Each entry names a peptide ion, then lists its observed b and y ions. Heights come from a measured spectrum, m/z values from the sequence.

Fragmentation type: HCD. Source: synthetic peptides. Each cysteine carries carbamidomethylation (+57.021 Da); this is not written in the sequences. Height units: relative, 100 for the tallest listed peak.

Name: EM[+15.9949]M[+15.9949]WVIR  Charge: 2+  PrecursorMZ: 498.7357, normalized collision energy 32
175.12 ... 79 = y_1, 277.09 ... 11 = b_2, 288.20 ... 100 = y_2, 360.70 ... 8 = y_5^2+, 387.27 ... 97 = y_3,
424.12 ... 3 = b_3, 434.21 ... 9 = y_6^2+, 573.35 ... 98 = y_4, 720.39 ... 45 = y_5

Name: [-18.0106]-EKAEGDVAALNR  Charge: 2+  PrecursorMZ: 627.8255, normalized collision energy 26
175.12 ... 10 = y_1, 240.13 ... 59 = b_2, 289.16 ... 30 = y_2, 311.17 ... 47 = b_3, 402.25 ... 30 = y_3,
440.21 ... 46 = b_4, 473.28 ... 55 = y_4, 508.26 ... 6 = y_10^2+, 544.32 ... 99 = y_5, 612.26 ... 44 = b_6,
643.39 ... 71 = y_6, 711.33 ... 25 = b_7, 758.42 ... 30 = y_7, 782.37 ... 15 = b_8, 815.44 ... 100 = y_8,
853.41 ... 8 = b_9, 944.48 ... 58 = y_9, 966.49 ... 10 = b_10, 1015.52 ... 63 = y_10

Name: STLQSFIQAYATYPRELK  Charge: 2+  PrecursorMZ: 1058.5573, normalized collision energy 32
147.11 ... 6 = y_1, 189.09 ... 18 = b_2, 260.20 ... 13 = y_2, 302.17 ... 4 = b_3, 430.23 ... 25 = b_4,
517.26 ... 18 = b_5, 642.39 ... 94 = y_5, 664.33 ... 24 = b_6, 777.41 ... 15 = b_7, 800.43 ... 4 = y_13^2+,
805.46 ... 50 = y_6, 843.95 ... 5 = y_14^2+, 905.47 ... 4 = b_8, 906.50 ... 55 = y_7, 907.98 ... 15 = y_15^2+,
964.52 ... 5 = y_16^2+, 976.51 ... 16 = b_9, 977.54 ... 82 = y_8, 1140.60 ... 79 = y_9, 1211.64 ... 92 = y_10,
1339.70 ... 100 = y_11, 1452.78 ... 41 = y_12, 1599.85 ... 16 = y_13, 1686.89 ... 20 = y_14

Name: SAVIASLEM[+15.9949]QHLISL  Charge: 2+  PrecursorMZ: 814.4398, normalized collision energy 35
110.07 ... 3 = H immonium, 132.10 ... 4 = y_1, 159.08 ... 34 = b_2, 219.13 ... 12 = y_2, 258.14 ... 100 = b_3,
371.23 ... 17 = b_4, 442.27 ... 7 = b_5, 529.30 ... 2 = b_6, 582.36 ... 9 = y_5, 705.38 ... 2 = b_13^2+,
710.42 ... 2 = y_6, 857.45 ... 4 = y_7, 986.50 ... 4 = y_8, 1099.58 ... 3 = y_9, 1183.58 ... 2 = b_11,
1186.61 ... 7 = y_10, 1257.65 ... 9 = y_11, 1296.66 ... 2 = b_12, 1370.73 ... 3 = y_12

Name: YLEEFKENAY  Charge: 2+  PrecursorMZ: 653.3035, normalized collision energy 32
182.08 ... 82 = y_1, 253.12 ... 20 = y_2, 277.15 ... 100 = b_2, 406.20 ... 17 = b_3, 535.24 ... 14 = b_4,
624.30 ... 43 = y_5, 682.31 ... 5 = b_5, 771.37 ... 48 = y_6, 900.41 ... 39 = y_7, 939.45 ... 10 = b_7,
1029.45 ... 71 = y_8, 1053.49 ... 13 = b_8, 1124.53 ... 9 = b_9, 1142.54 ... 9 = y_9

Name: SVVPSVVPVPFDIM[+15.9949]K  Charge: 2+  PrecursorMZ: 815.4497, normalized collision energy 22
187.11 ... 7 = b_2, 286.18 ... 7 = b_3, 383.23 ... 10 = b_4, 470.26 ... 1 = b_5, 569.33 ... 6 = b_6,
668.40 ... 10 = b_7, 672.87 ... 100 = y_12^2+, 722.40 ... 16 = y_13^2+, 766.38 ... 6 = y_6, 864.52 ... 2 = b_9,
962.50 ... 34 = y_8, 1061.57 ... 13 = y_9, 1160.64 ... 2 = y_10, 1247.67 ... 2 = y_11, 1344.72 ... 16 = y_12

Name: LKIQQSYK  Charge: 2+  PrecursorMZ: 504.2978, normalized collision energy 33
147.11 ... 17 = y_1, 242.19 ... 20 = b_2, 310.18 ... 8 = y_2, 355.27 ... 9 = b_3, 397.21 ... 15 = y_3,
447.76 ... 46 = y_7^2+, 525.27 ... 16 = y_4, 653.33 ... 29 = y_5, 698.42 ... 2 = b_6, 766.41 ... 100 = y_6,
861.48 ... 2 = b_7, 894.50 ... 12 = y_7

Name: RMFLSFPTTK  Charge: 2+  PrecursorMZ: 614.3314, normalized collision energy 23
147.11 ... 30 = y_1, 248.16 ... 40 = y_2, 349.21 ... 4 = y_3, 446.26 ... 62 = y_4, 490.75 ... 4 = b_8^2+,
548.30 ... 6 = b_4, 593.33 ... 14 = y_5, 635.33 ... 12 = b_5, 680.36 ... 9 = y_6, 782.40 ... 100 = b_6,
940.51 ... 4 = y_8, 980.50 ... 48 = b_8, 1071.55 ... 11 = y_9, 1081.55 ... 43 = b_9